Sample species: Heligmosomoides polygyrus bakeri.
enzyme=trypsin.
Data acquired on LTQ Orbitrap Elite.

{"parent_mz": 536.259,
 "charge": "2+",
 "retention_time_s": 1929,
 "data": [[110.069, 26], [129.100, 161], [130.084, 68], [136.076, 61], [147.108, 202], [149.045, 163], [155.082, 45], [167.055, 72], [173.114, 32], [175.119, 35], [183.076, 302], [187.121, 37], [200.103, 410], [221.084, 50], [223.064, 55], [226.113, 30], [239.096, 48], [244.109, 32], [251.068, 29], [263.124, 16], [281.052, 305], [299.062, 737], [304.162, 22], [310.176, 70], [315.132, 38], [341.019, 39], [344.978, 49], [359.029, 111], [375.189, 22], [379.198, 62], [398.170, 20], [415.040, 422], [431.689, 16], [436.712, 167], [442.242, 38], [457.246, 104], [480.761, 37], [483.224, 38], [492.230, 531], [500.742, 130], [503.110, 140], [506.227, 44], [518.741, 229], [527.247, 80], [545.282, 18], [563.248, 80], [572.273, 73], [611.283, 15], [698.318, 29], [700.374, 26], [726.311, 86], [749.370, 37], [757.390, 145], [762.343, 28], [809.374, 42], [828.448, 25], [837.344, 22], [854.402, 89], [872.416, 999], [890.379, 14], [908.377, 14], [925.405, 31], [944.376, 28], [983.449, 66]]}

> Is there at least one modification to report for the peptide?
Yes, the peptide bears deamidation on N3.

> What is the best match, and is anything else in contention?
AQN(+0.98)GKDFYK (prob. 0.99)

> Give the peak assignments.
872.42 y7+
492.23 y8-NH3++
200.10 b2+
183.08 b2-NH3+
436.71 y7++
757.39 y6+
500.74 y8++
457.25 y3+
854.40 y7-H2O+
572.27 y4+
310.18 y2+
983.45 y8-NH3+
379.20 y6++
136.08 immonium Y
315.13 b3+
483.22 b5-NH3+
925.41 b8+
762.34 b7+
700.37 y5+
908.38 b8-NH3+